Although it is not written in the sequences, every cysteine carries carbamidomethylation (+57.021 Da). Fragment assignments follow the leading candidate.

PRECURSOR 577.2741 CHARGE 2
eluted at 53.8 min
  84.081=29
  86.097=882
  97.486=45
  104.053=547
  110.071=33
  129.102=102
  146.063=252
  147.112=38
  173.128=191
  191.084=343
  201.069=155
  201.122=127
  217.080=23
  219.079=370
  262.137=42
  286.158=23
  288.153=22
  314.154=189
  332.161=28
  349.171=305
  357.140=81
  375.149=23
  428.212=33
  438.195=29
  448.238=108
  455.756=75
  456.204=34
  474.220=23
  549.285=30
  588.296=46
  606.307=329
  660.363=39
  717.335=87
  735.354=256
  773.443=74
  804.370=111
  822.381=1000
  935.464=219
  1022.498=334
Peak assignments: 147.11: y1, 262.14: y2, 349.17: y3, 448.24: y4, 549.29: y5, 606.31: y6, 735.35: y7, 822.38: y8, 935.46: y9, 1022.50: y10, 219.08: b2, 332.16: b3, 129.10: y1-H2O, 588.30: y6-H2O, 717.34: y7-H2O, 804.37: y8-H2O, 201.07: b2-H2O, 314.15: b3-H2O, 191.08: a2, 173.13: internal SI-CO, 201.12: internal SI, 217.08: internal SE, 288.15: internal SIS, 375.15: internal SEGT, 84.08: immonium K-NH3, 86.10: immonium L/I, 104.05: immonium M
ID: MSISEGTVSDK 99%
Mods: none
Elemental formula: C46H80N12O20S
Theoretical neutral mass: 1152.5333 Da
Neutral mass: 1152.534 Da

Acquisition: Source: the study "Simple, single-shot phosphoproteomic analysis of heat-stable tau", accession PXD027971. The study's record names Macaca mulatta and Rattus norvegicus. Sample conditions: material: dorsolateral prefrontal cortex; time: 25.3 years of age; age group: aged; extract: heat-stable fraction, total lysate (unenriched). Proteolysis was carried out with trypsin. Data were collected on Q Exactive.